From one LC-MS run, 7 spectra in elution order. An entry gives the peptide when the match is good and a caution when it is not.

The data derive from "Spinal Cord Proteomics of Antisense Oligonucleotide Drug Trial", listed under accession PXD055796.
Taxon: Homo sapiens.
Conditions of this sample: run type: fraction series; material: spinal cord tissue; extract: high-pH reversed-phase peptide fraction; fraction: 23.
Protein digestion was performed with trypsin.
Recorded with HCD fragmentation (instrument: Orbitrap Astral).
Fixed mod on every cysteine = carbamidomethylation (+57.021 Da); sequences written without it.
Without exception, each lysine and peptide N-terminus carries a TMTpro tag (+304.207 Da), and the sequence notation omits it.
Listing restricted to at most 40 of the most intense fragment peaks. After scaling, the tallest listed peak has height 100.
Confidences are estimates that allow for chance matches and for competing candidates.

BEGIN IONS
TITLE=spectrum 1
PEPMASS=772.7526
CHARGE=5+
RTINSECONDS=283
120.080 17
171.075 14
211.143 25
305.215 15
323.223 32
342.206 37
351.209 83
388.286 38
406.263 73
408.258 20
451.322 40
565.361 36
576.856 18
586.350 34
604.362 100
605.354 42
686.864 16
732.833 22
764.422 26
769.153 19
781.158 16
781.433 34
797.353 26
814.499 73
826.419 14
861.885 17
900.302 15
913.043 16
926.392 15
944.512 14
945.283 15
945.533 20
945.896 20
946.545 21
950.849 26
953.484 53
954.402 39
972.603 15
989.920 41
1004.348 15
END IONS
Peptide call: TPTPLMANDSTETSEAGEEEEDHEGDSENK as its M+2 isotope, probability 90%
Matched intensity: 54%
Bond coverage: 10 of 29
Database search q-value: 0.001
Protein: Synaptic vesicle membrane protein VAT-1 homolog-like (VAT1L, Q9HCJ6)
Protein positions: 383-412
Peak annotations: 451.322 -> y1; 565.361 -> y2; 781.433 -> y4; 953.484 -> y6; 954.402 -> y14 2+; 989.920 -> y15 2+; 406.263 -> b1; 604.362 -> b3; 814.499 -> b5; 945.533 -> b6; 764.422 -> y4-NH3; 945.896 -> y14-NH3 2+; 586.350 -> b3-H2O; 211.143 -> internal PL; 305.215 -> intact tag; 946.545 -> b6 13C

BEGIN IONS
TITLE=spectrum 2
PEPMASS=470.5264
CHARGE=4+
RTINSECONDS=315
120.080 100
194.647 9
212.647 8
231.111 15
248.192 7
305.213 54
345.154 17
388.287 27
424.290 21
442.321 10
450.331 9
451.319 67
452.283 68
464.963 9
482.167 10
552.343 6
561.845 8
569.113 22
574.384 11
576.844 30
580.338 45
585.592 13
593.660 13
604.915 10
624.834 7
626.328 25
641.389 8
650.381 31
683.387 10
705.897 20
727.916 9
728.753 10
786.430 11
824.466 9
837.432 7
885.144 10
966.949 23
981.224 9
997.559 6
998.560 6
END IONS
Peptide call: FQFDGD[-18.0106]KK, probability 45%; FQFD[-18.0106]GDKK, probability 45%
Protein: 6-phosphogluconate dehydrogenase, decarboxylating (PGD, P52209)
Protein positions: 310-317
Peak annotations, assuming the first: 451.319 -> y1; 442.321 -> y2 2+; 576.844 -> y5 2+; 650.381 -> y6 2+; 452.283 -> b1; 580.338 -> b2; 705.897 -> b7-H2O 2+; 424.290 -> a1; 552.343 -> a2; 120.080 -> imm(F); 305.213 -> intact tag

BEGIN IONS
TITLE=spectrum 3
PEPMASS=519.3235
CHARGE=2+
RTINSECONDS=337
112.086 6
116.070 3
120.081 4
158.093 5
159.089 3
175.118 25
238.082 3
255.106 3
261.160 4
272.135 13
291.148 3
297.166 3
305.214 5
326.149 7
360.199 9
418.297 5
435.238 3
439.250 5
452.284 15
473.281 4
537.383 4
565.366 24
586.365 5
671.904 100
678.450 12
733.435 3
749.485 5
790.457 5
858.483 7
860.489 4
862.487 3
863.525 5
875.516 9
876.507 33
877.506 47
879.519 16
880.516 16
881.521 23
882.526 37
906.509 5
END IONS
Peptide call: FLLAGGR, probability 98%
Error: -2.8 ppm
Matched intensity: 28%
Bond coverage: 5 of 6
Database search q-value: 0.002
Protein: Tuberin (TSC2, P49815)
Protein positions: 1050-1056
Specificity: one end was not made by the enzyme
Peak annotations: 175.118 -> y1; 360.199 -> y4; 473.281 -> y5; 586.365 -> y6; 452.284 -> b1; 565.366 -> b2; 678.450 -> b3; 749.485 -> b4; 863.525 -> b6; 158.093 -> y1-NH3; 272.135 -> y3-NH3; 112.086 -> imm(R-NH3); 120.081 -> imm(F); 305.214 -> intact tag

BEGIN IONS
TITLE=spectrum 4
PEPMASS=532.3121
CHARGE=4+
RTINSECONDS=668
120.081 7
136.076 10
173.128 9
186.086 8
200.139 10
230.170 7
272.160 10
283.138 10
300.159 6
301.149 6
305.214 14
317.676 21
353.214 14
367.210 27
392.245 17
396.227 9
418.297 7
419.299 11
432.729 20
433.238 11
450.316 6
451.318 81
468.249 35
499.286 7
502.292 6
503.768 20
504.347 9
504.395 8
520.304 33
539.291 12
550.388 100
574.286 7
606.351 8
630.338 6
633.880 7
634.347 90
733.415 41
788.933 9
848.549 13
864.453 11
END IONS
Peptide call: SQNVMAAASIANIVK as its M+1 isotope, probability 99%
Matched intensity: 59%
Bond coverage: 8 of 14
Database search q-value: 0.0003
Protein: T-complex protein 1 subunit alpha (TCP1, P17987)
Protein positions: 19-33
Peak annotations: 451.318 -> y1; 550.388 -> y2; 848.549 -> y5; 392.245 -> b1; 520.304 -> b2; 634.347 -> b3; 733.415 -> b4; 864.453 -> b5; 502.292 -> b2-H2O; 606.351 -> a3; 186.086 -> internal AN; 272.160 -> internal ASI; 301.149 -> internal AAAS; 305.214 -> intact tag

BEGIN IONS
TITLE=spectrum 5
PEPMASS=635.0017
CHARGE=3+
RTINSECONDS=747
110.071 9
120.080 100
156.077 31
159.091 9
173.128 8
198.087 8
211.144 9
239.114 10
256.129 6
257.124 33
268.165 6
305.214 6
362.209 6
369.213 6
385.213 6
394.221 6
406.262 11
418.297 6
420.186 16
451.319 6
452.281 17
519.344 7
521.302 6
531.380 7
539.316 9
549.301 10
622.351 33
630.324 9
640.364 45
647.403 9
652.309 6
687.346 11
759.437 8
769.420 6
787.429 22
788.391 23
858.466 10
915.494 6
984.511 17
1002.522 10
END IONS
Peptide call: FSTFAGSITGPLYTH, probability 99%
Error: -0.8 ppm
Matched intensity: 81%
Bond coverage: 13 of 14
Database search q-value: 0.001
Protein: Neurofilament medium polypeptide (NEFM, P07197)
Protein positions: 412-426
Specificity: one end was not made by the enzyme
Peak annotations: 156.077 -> y1; 257.124 -> y2; 420.186 -> y3; 630.324 -> y5; 687.346 -> y6; 788.391 -> y7; 452.281 -> b1; 539.316 -> b2; 640.364 -> b3; 787.429 -> b4; 858.466 -> b5; 915.494 -> b6; 1002.522 -> b7; 239.114 -> y2-H2O; 521.302 -> b2-H2O; 622.351 -> b3-H2O; 769.420 -> b4-H2O; 984.511 -> b7-H2O; 759.437 -> a4; 211.144 -> internal PL; 256.129 -> internal TGP; 268.165 -> internal GPL; 369.213 -> internal ITGP; 110.071 -> imm(H); 120.080 -> imm(F); 305.214 -> intact tag

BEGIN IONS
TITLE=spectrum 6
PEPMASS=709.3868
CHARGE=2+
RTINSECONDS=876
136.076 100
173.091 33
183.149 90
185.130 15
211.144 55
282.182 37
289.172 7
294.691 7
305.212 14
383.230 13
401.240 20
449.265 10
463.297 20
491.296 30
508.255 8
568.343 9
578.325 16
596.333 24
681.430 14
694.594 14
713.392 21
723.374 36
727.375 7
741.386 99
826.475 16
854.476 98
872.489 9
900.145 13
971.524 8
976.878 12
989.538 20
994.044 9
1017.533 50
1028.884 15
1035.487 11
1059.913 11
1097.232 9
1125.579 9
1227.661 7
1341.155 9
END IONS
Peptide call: WSYLYPLAT, probability 99%
Error: -1.7 ppm
Matched intensity: 79%
Bond coverage: 6 of 8
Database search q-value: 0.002
Protein: Sushi domain-containing protein 2 (SUSD2, Q9UGT4)
Protein positions: 214-222
Specificity: one end was not made by the enzyme
Peak annotations: 401.240 -> y4; 491.296 -> b1; 578.325 -> b2; 741.386 -> b3; 854.476 -> b4; 1017.533 -> b5; 1227.661 -> b7; 173.091 -> y2-H2O; 383.230 -> y4-H2O; 723.374 -> b3-H2O; 463.297 -> a1; 713.392 -> a3; 826.475 -> a4; 989.538 -> a5; 183.149 -> internal PL-CO; 185.130 -> internal LA; 211.144 -> internal PL; 282.182 -> internal PLA; 136.076 -> imm(Y); 305.212 -> intact tag

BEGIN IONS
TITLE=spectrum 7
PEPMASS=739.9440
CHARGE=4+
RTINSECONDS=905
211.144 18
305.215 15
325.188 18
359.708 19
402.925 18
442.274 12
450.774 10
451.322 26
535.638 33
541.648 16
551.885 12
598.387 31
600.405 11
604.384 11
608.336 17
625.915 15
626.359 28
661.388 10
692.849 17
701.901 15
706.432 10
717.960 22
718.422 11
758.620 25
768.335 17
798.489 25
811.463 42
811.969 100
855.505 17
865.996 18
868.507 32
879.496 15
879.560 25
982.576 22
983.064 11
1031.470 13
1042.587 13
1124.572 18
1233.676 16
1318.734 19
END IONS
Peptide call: KELGLTEQDIIDLPALFK as its M+1 isotope, probability 90%
Matched intensity: 31%
Bond coverage: 6 of 17
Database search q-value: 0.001
Protein: Protein-arginine deiminase type-2 (PADI2, Q9Y2J8)
Protein positions: 557-574
Peak annotations: 451.322 -> y1; 598.387 -> y2; 879.560 -> y5; 811.969 -> b9 2+; 868.507 -> b10 2+; 982.576 -> b12 2+; 305.215 -> intact tag